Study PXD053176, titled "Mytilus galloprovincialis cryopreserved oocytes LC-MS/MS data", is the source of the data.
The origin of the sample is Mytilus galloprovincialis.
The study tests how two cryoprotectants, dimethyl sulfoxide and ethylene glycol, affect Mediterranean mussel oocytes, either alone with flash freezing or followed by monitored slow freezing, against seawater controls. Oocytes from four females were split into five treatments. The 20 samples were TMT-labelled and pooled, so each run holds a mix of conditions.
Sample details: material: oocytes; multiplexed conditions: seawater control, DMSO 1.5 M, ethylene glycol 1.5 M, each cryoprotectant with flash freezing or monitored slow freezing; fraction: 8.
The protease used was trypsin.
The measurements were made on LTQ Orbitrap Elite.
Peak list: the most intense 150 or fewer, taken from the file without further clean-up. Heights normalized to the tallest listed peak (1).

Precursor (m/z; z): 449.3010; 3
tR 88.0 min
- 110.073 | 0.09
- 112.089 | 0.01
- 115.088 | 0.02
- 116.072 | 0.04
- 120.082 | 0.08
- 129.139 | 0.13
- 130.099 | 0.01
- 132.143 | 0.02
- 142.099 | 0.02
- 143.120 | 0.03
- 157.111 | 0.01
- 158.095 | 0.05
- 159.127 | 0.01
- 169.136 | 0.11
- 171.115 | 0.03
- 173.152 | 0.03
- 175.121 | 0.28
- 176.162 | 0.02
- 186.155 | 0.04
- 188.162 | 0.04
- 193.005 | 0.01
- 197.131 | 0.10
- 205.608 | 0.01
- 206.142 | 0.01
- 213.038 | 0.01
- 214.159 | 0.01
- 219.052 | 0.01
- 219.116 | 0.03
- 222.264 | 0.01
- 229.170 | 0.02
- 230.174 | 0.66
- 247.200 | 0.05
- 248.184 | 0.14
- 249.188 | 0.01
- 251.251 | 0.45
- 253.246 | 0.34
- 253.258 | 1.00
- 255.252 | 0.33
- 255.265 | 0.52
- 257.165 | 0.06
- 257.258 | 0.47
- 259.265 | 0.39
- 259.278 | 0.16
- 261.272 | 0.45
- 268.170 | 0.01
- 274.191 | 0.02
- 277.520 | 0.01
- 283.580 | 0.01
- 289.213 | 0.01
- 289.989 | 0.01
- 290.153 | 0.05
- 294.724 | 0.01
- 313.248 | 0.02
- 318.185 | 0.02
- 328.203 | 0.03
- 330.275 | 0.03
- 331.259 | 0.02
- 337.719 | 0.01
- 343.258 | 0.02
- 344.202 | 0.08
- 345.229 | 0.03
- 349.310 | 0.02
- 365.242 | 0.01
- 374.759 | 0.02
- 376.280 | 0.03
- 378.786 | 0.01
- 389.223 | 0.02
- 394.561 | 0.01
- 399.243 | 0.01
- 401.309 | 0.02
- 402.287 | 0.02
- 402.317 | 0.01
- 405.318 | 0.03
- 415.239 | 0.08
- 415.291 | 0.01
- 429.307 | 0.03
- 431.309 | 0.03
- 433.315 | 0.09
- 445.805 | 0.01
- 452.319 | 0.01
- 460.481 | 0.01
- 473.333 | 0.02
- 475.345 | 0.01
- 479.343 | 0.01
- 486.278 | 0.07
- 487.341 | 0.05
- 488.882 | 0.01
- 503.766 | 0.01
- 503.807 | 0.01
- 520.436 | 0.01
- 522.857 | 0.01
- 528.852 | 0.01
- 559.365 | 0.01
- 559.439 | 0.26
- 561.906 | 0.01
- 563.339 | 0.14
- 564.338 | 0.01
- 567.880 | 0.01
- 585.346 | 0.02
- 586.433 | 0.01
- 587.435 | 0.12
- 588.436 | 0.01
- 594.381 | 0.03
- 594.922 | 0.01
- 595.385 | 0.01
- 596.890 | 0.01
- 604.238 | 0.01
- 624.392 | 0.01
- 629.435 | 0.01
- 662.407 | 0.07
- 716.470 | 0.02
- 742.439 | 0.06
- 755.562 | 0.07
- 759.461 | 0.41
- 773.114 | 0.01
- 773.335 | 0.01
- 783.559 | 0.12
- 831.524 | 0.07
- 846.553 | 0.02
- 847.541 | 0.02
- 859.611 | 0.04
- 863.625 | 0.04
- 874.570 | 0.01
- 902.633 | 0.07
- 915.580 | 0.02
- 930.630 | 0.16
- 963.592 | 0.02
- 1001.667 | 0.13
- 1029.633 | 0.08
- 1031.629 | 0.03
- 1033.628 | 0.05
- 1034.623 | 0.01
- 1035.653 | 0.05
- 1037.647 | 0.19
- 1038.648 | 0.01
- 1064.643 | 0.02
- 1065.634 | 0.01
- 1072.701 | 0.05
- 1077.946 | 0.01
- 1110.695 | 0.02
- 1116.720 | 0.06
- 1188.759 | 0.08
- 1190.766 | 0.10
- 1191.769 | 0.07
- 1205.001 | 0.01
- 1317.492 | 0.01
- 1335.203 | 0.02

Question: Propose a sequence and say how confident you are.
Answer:
1. [TMT6plex]-K[TMT6plex]PVFAAVR (confidence 0.90)

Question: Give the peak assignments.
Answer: 112.089 = imm. R-NH3; 120.082 = imm. F; 129.139 = reporter; 157.111 = y1-H2O; 158.095 = y1-NH3; 175.121 = y1; 230.174 = cleaved tag; 257.165 = y2-NH3; 274.191 = y2; 290.153 = internal-FAA; 318.185 = internal-VFA; 328.203 = y3-NH3; 344.202 = internal-PVF; 345.229 = y3; 389.223 = internal-VFAA; 399.243 = y4-NH3; 415.239 = internal-PVFA; 486.278 = internal-PVFAA; 559.439 = a1; 563.339 = y5; 564.338 = y5 isotope; 585.346 = internal-PVFAAV; 587.435 = b1; 588.436 = b1 isotope; 662.407 = y6; 742.439 = y7-NH3; 755.562 = a3; 759.461 = y7; 783.559 = b3; 902.633 = a4; 930.630 = b4; 1001.667 = b5; 1072.701 = b6

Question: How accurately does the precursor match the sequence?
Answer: Calculation gives m/z 449.2955, hence an error of +12.2 ppm.

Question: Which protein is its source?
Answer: Spectrin beta (MGAL_10B013997, A0A8B6ERW8), residues 762 to 769.

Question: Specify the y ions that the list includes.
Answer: y1, y2, y3, y5, y6 and y7.